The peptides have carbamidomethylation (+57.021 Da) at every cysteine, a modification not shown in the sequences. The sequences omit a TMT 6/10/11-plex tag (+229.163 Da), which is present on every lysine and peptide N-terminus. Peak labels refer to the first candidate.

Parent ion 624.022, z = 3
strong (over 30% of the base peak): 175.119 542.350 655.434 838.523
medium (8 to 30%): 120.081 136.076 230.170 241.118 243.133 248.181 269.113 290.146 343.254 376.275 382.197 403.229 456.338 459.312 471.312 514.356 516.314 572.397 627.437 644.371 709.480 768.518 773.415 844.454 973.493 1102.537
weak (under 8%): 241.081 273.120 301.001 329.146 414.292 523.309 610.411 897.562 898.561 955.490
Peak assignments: b5 655.434 | b4 542.350 | y1 175.119 | cleaved tag 230.170 | b6 768.518 | y7 844.454 | b3 471.312 | y3 403.229 | a4 514.356 | y5 644.371 | y6 773.415 | b1 343.254 | y8 973.493 | y2 290.146 | a5 627.437 | y4 516.314 | y9 1102.537 | internal LE 243.133 | y8-H2O 955.490 | b2 414.292 | y2-NH3 273.120 | b7 897.562 | internal AEQ 329.146
Possible sequences:
* LAGALLEEAEQLLDR (prob. 99%)
Formula: C79[13C]4H141N20[15N]O27
Calculated monoisotopic mass: 1869.0410 Da
Share of listed intensity explained: 71%
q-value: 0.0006
From protein: T-complex protein 1 subunit epsilon (CCT5, P48643)
Species: Homo sapiens
Specificity: one end was not made by the enzyme

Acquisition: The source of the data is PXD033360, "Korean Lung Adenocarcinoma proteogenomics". Biological source: Homo sapiens. The sample: material: lung tissue; clinical group: never-smoker lung adenocarcinoma without EGFR or ALK alteration; extract: tryptic peptides, high-pH reversed-phase fraction, global proteome; fraction: 14. Enzyme used for proteolysis: trypsin. Setup: Q Exactive, HCD.